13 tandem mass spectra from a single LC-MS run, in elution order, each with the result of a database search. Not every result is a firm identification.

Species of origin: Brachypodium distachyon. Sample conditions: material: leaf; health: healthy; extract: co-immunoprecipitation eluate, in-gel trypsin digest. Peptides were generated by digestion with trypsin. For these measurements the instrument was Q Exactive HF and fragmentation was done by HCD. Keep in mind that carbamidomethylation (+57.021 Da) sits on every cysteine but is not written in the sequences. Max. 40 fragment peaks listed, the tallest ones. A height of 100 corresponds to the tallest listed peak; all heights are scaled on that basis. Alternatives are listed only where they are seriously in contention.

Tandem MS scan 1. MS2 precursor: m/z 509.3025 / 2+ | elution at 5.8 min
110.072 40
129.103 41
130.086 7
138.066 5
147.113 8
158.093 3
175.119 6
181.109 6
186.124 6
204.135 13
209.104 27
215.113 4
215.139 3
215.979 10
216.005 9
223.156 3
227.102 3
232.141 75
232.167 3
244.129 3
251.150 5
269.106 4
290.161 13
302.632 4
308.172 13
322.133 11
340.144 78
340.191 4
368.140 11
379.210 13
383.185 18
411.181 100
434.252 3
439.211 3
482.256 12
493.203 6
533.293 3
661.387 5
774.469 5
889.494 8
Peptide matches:
1. KDLKDLTGK [fairly high, 90%]
Assigned peaks:
y1-H2O: 129.103
y1-NH3: 130.086
y1: 147.113
y2-H2O: 186.124
y2: 204.135
b2-NH3: 227.102
b2: 244.129
y5: 533.293
y6: 661.387
y7: 774.469
y8: 889.494

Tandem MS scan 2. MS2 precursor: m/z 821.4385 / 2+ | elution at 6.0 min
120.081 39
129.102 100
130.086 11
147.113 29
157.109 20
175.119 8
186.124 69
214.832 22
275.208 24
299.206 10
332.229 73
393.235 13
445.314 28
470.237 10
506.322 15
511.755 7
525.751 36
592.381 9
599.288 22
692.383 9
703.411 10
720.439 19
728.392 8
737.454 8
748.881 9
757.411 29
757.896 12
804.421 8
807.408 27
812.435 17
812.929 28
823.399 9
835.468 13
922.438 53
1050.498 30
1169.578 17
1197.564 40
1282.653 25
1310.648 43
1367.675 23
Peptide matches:
1. RHVIGEDDQFIGKK [high, 99%]
Assigned peaks:
imm. F: 120.081
y1-H2O: 129.102
y1-NH3: 130.086
y1: 147.113
internal GK: 186.124
y2: 275.208
internal IGK: 299.206
y3: 332.229
b3: 393.235
y4: 445.314
b4: 506.322
b9++: 525.751
y5: 592.381
b10++: 599.288
b6: 692.383
y6-NH3: 703.411
y6: 720.439
b7: 807.408
prec-H2O++: 812.435
prec-NH3++: 812.929
y7: 835.468
b8: 922.438
b9: 1050.498
b10: 1197.564
a11: 1282.653
b11: 1310.648
b12: 1367.675

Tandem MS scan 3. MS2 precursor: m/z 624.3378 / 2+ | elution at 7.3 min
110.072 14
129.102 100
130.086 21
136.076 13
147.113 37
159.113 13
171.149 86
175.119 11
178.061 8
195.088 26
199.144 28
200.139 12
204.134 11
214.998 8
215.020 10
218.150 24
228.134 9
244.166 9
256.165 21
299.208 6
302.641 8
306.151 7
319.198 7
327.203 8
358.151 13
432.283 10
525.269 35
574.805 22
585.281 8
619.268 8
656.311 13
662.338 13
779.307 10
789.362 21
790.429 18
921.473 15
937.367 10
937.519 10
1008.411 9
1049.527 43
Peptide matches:
1. VVGAMKDDLTAK [high, 99%]
Assigned peaks:
y1-H2O: 129.102
y1-NH3: 130.086
y1: 147.113
a2: 171.149
b2: 199.144
y2-H2O: 200.139
y2: 218.150
internal VGA: 228.134
b3: 256.165
a4: 299.208
y3: 319.198
b4: 327.203
y4: 432.283
y10++: 525.269
y11++: 574.805
y6: 662.338
y7: 790.429
y8: 921.473
y10: 1049.527

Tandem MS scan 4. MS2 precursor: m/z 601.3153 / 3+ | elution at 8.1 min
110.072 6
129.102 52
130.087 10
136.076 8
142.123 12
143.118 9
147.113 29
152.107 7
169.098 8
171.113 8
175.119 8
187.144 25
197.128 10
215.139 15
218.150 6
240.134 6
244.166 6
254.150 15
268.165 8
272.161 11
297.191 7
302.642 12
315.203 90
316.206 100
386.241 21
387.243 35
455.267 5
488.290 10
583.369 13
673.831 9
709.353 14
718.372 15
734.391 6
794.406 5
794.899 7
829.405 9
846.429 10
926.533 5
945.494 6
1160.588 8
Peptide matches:
1. LTGLAGETNVQGEEQKK [high, 99%]
Assigned peaks:
y1-H2O: 129.102
y1-NH3: 130.087
y1: 147.113
a2: 187.144
b2-H2O: 197.128
b2: 215.139
a3: 244.166
b3-H2O: 254.150
b3: 272.161
y3-NH3: 386.241
y12++: 673.831
y13++: 709.353
y6: 718.372
y15++: 794.406
y7-NH3: 829.405
y7: 846.429
y8: 945.494
y10: 1160.588

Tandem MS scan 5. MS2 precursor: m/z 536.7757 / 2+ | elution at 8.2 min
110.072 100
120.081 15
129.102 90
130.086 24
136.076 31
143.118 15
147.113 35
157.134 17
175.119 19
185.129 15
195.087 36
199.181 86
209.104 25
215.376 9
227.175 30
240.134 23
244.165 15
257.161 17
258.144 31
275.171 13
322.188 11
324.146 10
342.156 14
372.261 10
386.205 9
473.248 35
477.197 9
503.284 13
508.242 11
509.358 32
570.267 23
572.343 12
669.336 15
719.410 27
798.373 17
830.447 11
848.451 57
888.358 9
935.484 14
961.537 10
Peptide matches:
1. HGFIDVEQK [high, 99%]
Assigned peaks:
imm. H: 110.072
imm. F: 120.081
y1-H2O: 129.102
y1-NH3: 130.086
y1: 147.113
b2: 195.087
y2-H2O: 257.161
y2-NH3: 258.144
y2: 275.171
b3-H2O: 324.146
b3: 342.156
y3-H2O: 386.205
y4: 503.284
b5: 570.267
b6: 669.336
b7: 798.373
y8: 935.484

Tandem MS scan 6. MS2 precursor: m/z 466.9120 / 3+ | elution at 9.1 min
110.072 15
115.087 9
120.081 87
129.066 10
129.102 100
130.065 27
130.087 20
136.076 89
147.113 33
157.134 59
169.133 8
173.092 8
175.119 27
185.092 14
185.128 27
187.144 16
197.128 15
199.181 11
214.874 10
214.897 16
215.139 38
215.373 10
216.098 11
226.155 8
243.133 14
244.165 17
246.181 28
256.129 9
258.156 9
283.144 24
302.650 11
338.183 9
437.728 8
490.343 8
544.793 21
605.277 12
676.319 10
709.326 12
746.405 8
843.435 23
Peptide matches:
1. ALEIEPDNRDVK [fairly high, 90%]
Assigned peaks:
y1-H2O: 129.102
y1-NH3: 130.087
y1: 147.113
a2: 157.134
b2: 185.128
y2: 246.181
y7: 843.435

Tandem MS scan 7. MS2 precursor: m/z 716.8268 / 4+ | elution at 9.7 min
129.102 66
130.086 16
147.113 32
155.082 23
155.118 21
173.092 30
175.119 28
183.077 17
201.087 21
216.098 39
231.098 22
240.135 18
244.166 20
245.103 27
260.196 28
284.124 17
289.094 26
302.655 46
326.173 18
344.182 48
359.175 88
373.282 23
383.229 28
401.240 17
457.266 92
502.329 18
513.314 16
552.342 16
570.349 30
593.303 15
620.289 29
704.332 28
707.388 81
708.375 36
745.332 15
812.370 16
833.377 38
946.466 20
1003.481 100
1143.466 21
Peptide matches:
1. EATETEEAKDAETGKEAEEVPSEDAAK [low, 60%]
2. something else [low, 40%]
Assigned peaks:
y1-H2O: 129.102
y1-NH3: 130.086
y1: 147.113
a2: 173.092
b2-H2O: 183.077
b2: 201.087
b3-H2O: 284.124
y7++: 359.175
y6: 620.289

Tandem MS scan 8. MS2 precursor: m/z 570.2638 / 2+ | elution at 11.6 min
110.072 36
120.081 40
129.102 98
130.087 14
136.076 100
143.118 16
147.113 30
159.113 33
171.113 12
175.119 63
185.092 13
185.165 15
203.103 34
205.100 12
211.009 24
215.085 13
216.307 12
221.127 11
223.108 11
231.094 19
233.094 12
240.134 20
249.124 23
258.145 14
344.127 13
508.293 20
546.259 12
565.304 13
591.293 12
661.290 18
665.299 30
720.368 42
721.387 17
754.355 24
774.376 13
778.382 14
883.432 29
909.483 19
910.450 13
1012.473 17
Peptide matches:
1. MTEIGGDNFR [fairly high, 90%]
Assigned peaks:
imm. F: 120.081
y1: 175.119
a2: 205.100
b2-H2O: 215.085
b2: 233.094
b3-H2O: 344.127
y6: 665.299
y7: 778.382

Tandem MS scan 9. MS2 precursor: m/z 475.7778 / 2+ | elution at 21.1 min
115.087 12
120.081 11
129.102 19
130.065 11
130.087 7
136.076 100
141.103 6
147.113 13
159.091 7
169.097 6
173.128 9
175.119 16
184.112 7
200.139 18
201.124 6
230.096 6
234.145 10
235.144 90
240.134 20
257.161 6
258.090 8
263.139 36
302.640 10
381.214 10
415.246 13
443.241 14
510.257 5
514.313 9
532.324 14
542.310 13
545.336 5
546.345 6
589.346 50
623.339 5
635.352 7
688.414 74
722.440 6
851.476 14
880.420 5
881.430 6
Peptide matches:
1. VYVGPFIR [fairly high, 85%]
2. VYVGPFLR [very low, 15%]
Leucine and isoleucine cannot be told apart here.
Assigned peaks, assuming the first:
imm. F: 120.081
imm. Y: 136.076
y1: 175.119
a2: 235.144
b2: 263.139
y4-H2O: 514.313
y4: 532.324
y5: 589.346
y6: 688.414
y7: 851.476

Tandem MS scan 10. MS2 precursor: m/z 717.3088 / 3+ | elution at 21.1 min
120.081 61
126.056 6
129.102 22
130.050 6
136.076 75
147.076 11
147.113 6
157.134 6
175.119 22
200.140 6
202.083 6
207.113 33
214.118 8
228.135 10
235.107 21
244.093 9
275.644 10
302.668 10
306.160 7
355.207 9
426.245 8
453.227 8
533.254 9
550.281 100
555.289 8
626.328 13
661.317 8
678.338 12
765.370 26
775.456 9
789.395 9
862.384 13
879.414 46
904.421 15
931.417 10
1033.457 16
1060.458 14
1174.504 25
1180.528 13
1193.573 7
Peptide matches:
1. YAEDQDTFFEDYAEAHAK [high, 99%]
Assigned peaks:
imm. F: 120.081
y1-H2O: 129.102
imm. Y: 136.076
y1: 147.113
y2-H2O: 200.140
a2: 207.113
b2: 235.107
internal DQ: 244.093
y3: 355.207
y4: 426.245
y5: 555.289
y6: 626.328
y7: 789.395
y8: 904.421
y9: 1033.457
y10: 1180.528

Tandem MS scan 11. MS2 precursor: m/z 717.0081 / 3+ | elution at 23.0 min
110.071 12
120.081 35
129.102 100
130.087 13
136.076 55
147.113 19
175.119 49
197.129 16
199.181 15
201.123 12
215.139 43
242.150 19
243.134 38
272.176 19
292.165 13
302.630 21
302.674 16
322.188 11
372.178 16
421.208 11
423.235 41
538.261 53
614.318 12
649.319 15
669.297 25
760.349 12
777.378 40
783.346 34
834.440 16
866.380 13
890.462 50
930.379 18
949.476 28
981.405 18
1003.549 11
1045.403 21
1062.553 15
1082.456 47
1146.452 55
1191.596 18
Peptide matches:
1. YKEDLQLITDM(ox)NMDTFR [high, 99%]
Assigned peaks:
imm. F: 120.081
imm. Y: 136.076
y1: 175.119
internal IT-H2O: 197.129
internal IT: 215.139
internal LQ: 242.150
b2: 292.165
y2: 322.188
b3: 421.208
y3: 423.235
y4: 538.261
b5: 649.319
y5: 669.297
b6-NH3: 760.349
b6: 777.378
y6: 783.346
y7-CH4SO: 866.380
b7: 890.462
y7: 930.379
y8-CH4SO: 981.405
b8: 1003.549
y8: 1045.403
y9-CH4SO: 1082.456
y9: 1146.452

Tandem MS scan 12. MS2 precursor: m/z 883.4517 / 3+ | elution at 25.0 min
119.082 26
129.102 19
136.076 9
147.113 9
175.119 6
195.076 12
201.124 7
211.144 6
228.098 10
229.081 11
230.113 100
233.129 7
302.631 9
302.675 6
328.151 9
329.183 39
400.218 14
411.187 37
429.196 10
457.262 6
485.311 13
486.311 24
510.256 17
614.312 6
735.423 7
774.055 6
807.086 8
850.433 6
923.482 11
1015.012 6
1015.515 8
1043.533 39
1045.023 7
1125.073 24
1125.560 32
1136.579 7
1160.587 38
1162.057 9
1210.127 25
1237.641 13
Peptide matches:
1. TQVAYGSKNEIIRFEETLYGSSR [fairly high, 90%]
Assigned peaks:
imm. Y: 136.076
y1: 175.119
b2: 230.113
b3: 329.183
b4: 400.218
y20+++: 774.055
y21+++: 807.086
y14++: 850.433
y17++: 1015.012
y17++ isotope: 1015.515
y18++: 1043.533
y19++: 1125.073
y20++: 1160.587
y21++: 1210.127

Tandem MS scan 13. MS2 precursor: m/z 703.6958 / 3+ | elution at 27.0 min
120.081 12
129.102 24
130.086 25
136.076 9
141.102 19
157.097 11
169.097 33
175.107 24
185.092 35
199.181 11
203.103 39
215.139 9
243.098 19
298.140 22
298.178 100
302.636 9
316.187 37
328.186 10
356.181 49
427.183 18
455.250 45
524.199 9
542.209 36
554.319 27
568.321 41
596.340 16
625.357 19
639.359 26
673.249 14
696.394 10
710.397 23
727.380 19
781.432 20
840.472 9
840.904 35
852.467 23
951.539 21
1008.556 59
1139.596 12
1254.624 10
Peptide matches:
1. TTILPAEEDMPAIMSSFKK [high, 99%]
Assigned peaks:
imm. F: 120.081
y1-H2O: 129.102
y1-NH3: 130.086
internal PA-CO: 141.102
internal PA: 169.097
a2: 175.107
b2-H2O: 185.092
b2: 203.103
internal TI: 215.139
internal PAE: 298.140
b3-H2O: 298.178
b3: 316.187
internal PAEE: 427.183
internal PAEED: 542.209
y5: 596.340
internal PAEEDM: 673.249
y6: 727.380
y7: 840.472
y15++: 840.904
y9: 1008.556
y10: 1139.596
y11: 1254.624